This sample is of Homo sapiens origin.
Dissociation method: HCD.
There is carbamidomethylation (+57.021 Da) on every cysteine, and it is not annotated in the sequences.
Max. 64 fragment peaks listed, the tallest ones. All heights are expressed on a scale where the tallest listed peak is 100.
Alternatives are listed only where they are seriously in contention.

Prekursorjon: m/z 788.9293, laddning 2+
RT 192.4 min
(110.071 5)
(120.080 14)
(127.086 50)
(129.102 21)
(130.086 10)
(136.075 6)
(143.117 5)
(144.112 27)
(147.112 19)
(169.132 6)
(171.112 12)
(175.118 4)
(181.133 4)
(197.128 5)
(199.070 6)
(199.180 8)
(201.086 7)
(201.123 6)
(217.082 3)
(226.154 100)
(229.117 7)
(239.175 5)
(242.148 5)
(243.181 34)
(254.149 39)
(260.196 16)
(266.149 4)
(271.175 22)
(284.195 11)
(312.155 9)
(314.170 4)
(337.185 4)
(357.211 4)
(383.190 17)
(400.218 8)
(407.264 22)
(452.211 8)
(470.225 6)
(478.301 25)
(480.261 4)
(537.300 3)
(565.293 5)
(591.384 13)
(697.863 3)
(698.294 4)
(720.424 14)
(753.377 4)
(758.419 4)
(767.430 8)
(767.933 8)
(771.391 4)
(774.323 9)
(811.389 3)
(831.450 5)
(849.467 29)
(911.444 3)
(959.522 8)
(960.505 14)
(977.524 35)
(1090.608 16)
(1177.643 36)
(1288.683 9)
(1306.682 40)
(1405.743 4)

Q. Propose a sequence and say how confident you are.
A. {"(carb)-KVESLQEEIAFLK": "very likely", "K(carb)VESLQEEIAFLK": "long shot"}
The doubt is over which residue is modified.

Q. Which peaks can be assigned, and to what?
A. 147.112 -> y(1) +K | 260.196 -> y(2) +L | 407.264 -> y(3) +F | 478.301 -> y(4) +A | 591.384 -> y(5) +I | 720.424 -> y(6) +E | 849.467 -> y(7) +E | 977.524 -> y(8) +Q | 1090.608 -> y(9) +L | 1177.643 -> y(10) +S | 1306.682 -> y(11) +E | 1405.743 -> y(12) +V | 271.175 -> b(2) +(carb)-KV | 400.218 -> b(3) +E | 129.102 -> y(1)-H2O | 130.086 -> y(1)-NH3 | 831.450 -> y(7)-H2O | 959.522 -> y(8)-H2O | 960.505 -> y(8)-NH3 | 480.261 -> y(8)-H2O^2+ | 537.300 -> y(9)-NH3^2+ | 1288.683 -> y(11)-H2O | 254.149 -> b(2)-NH3 | 383.190 -> b(3)-NH3 | 470.225 -> b(4)-NH3 | 144.112 -> a(1) | 243.181 -> a(2) | 199.070 -> ES-H2O internal | 201.123 -> SL internal | 217.082 -> ES internal | 229.117 -> VE internal | 242.148 -> LQ internal | 314.170 -> EIA internal | 120.080 -> imm(F)

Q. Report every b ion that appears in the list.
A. b2 and b3.

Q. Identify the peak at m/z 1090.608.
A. m/z 1090.608 corresponds to y(9), i.e. the last 9 residues (LQEEIAFLK), charge 1+.

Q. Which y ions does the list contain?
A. y1, y2, y3, y4, y5, y6, y7, y8, y9, y10, y11 and y12.